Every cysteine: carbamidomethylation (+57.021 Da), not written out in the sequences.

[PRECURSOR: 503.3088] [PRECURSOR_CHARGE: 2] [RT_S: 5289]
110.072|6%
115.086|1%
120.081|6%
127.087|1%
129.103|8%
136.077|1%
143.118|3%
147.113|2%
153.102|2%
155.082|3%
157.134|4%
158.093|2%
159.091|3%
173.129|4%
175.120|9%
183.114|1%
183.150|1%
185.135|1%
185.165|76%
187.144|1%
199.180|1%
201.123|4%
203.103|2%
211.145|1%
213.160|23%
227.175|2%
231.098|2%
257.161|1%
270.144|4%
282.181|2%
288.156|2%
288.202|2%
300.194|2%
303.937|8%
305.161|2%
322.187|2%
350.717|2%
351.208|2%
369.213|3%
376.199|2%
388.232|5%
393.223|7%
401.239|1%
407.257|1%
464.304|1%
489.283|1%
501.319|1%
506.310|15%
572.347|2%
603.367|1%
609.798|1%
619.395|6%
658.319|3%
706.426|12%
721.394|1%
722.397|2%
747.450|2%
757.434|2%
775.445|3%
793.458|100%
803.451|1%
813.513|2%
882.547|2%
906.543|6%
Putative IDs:
1) VISSILAFR | confident
Mods: none; Molecular formula: C47H80N12O12; Calculated mass: 1004.6019 Da; Precursor error: +1.2 ppm; Share of listed intensity explained: 78%; Bonds covered: 8 of 8; Source protein: Aminoacylase-1 (Acy1, Q99JW2); Protein's organism: Mus musculus
Annotated peaks: 175.120 y1; 322.187 y2; 393.223 y3; 506.310 y4; 619.395 y5; 706.426 y6; 793.458 y7; 906.543 y8; 213.160 b2; 300.194 b3; 158.093 y1-17; 305.161 y2-17; 376.199 y3-17; 489.283 y4-17; 775.445 y7-18; 282.181 b3-18; 369.213 b4-18; 185.165 a2; 173.129 internal IS-28; 183.114 internal IS-18; 199.180 internal IL-28; 201.123 internal IS; 227.175 internal IL; 270.144 internal ISS-18; 288.156 internal ISS; 401.239 internal ISSI; 120.081 Imm-F

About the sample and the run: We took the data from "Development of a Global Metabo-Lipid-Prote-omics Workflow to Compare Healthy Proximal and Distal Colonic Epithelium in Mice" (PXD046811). Origin (species): Mus musculus. Experimental condition: genotype: wild type; health: healthy. Proteins were cut into peptides with trypsin. Peptides were fragmented with HCD and the spectra were recorded on Q Exactive HF-X.